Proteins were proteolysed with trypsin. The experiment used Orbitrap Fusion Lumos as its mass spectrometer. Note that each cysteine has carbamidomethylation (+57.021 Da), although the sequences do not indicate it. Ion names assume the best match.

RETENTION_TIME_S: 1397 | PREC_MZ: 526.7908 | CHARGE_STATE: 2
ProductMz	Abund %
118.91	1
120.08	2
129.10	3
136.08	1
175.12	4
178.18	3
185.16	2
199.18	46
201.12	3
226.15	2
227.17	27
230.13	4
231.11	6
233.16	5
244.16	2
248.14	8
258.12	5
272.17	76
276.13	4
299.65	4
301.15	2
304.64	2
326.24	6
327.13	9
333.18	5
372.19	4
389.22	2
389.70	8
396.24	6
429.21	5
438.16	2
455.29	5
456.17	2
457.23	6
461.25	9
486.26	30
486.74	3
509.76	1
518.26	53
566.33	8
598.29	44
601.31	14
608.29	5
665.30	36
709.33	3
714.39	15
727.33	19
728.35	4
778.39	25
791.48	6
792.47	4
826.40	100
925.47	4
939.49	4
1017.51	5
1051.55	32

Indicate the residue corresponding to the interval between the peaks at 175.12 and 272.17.
Gap 97.05: proline (P), residue mass 97.05.

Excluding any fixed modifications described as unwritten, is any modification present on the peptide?
None.

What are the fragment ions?
ion	m/z
y1	175.12
y2	272.17
y5	598.29
y5++	299.65
y6	727.33
y7	826.40
y8	939.49
b2	227.17
b3	326.24
b4	455.29
y6-H2O	709.33
y8-H2O++	461.25
a2	199.18
internal PND	327.13
internal EPND	456.17

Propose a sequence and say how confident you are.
{"IIVEPNDPR": "99%"}

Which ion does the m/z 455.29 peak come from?
mz=455.29; ion=b4; description=the first 4 residues (IIVE), charge 1+

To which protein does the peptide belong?
Rho GDP-dissociation inhibitor 3 (RhoGDI, Q9VW59), residues 59 to 67.